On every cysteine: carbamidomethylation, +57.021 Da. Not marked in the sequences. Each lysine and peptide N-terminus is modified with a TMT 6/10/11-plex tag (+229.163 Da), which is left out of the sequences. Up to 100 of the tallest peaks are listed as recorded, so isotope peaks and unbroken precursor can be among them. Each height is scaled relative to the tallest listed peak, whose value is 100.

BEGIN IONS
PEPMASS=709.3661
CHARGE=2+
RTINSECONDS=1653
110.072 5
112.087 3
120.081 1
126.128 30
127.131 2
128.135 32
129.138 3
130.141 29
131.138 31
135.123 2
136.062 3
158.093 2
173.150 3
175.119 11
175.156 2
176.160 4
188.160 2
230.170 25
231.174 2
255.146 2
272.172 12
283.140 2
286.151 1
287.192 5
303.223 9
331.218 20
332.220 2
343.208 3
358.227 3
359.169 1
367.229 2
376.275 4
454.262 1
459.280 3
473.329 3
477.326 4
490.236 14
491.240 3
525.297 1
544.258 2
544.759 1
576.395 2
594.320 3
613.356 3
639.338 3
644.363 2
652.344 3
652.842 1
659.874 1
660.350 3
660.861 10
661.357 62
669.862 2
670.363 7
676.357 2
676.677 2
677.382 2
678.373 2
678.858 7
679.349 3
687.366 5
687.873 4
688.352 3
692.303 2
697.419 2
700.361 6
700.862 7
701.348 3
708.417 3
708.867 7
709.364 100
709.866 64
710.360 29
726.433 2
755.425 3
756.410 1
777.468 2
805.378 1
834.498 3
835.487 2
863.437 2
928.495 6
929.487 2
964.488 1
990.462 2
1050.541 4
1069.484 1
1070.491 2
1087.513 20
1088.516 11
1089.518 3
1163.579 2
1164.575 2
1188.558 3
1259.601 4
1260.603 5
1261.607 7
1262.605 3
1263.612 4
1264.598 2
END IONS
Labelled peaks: 175.119 y1+ +R, 490.236 y4+ +NNS, 692.303 y6+ +SD, 805.378 y7+ +L, 990.462 y9+ +GQ, 1087.513 y10+ +P, 544.258 y10++, 331.218 b1+ +T, 613.356 b4+ +PGQ, 726.433 b5+ +L, 928.495 b7+ +SD, 158.093 y1-NH3+, 359.169 y3-NH3+, 1070.491 y10-NH3+, 303.223 a1+, 700.361 prec-H2O++, 709.364 prec++, 283.140 int(PGQ), 112.087 imm R-NH3, 230.170 whole tag, 126.128 tag reporter, 127.131 tag reporter, 128.135 tag reporter, 129.138 tag reporter, 130.141 tag reporter, 131.138 tag reporter, 231.174 whole tag isotope, 332.220 b1+ isotope, 491.240 y4+ isotope, 544.759 y10++ isotope, 700.862 prec-H2O++ isotope, 709.866 prec++ isotope, 1088.516 y10+ isotope, 1089.518 y10+ 2nd isotope
Candidate sequences:
* TPGQLSDNNSR, probability 0.99
PTMs: only the fixed ones
Theoretical neutral mass: 1416.7160 Da
Mass error: +1.2 ppm
Share of listed intensity explained: 61%
Cleavages seen: 6 of 10
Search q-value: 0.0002
Order taken from the database: G3-Q4, S6-D7, N8-S10

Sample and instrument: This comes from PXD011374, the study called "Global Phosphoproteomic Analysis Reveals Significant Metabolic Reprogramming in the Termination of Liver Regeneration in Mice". Biological source: Mus musculus. Experimental condition: material: liver; extract: phosphopeptides (IMAC enrichment). Peptides were generated by digestion with trypsin. Data were collected with HCD fragmentation on Q Exactive Plus.